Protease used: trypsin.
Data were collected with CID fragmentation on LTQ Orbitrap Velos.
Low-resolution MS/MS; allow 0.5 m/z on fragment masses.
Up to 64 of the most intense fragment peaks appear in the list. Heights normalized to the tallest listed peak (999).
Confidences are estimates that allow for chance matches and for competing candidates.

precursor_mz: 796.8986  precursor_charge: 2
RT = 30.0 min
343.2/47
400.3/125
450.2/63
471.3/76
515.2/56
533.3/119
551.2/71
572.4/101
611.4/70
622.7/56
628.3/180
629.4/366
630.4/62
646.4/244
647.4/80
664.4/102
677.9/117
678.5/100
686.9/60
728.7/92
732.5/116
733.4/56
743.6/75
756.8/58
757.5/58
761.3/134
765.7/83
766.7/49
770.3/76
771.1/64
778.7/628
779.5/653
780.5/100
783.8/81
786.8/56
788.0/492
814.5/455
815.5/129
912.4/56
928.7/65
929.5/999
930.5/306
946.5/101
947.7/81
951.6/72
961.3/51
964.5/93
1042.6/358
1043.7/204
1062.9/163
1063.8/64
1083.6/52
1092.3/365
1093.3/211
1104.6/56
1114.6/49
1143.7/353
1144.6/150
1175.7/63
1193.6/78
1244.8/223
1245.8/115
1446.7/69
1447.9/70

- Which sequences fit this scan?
  1. GYGATTIDGQGTAGPVK, 0.99

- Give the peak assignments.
  y3 (343.2); y4 (400.3); b5 (450.2); y5 (471.3); b6-H2O (533.3); b6 (551.2); y6 (572.4); y7-H2O (611.4); y7 (629.4); y7 isotope (630.4); b7-H2O (646.4); b7-H2O isotope (647.4); b7 (664.4); y15(2+) (686.9); y8 (757.5); b8-H2O (761.3); b8 (779.5); b8 isotope (780.5); precursor-H2O(2+) (788.0); y9 (814.5); y9 isotope (815.5); y10-NH3 (912.4); y10 (929.5); y10 isotope (930.5); b10-H2O (946.5); b10 (964.5); y11 (1042.6); y11 isotope (1043.7); b12-H2O (1104.6); y12 (1143.7); y12 isotope (1144.6); b13-H2O (1175.7); b13 (1193.6); y13 (1244.8); y13 isotope (1245.8); b16 (1446.7); b16 isotope (1447.9)

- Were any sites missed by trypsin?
  There are none.

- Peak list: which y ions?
  y3, y4, y5, y6, y7, y8, y9, y10, y11, y12, y13 and y15.

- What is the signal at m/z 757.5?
  What appears at m/z 757.5 is y8, namely the last 8 residues (QGTAGPVK), charge 1+.

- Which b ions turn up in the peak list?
  b5, b6, b7, b8, b10, b13 and b16.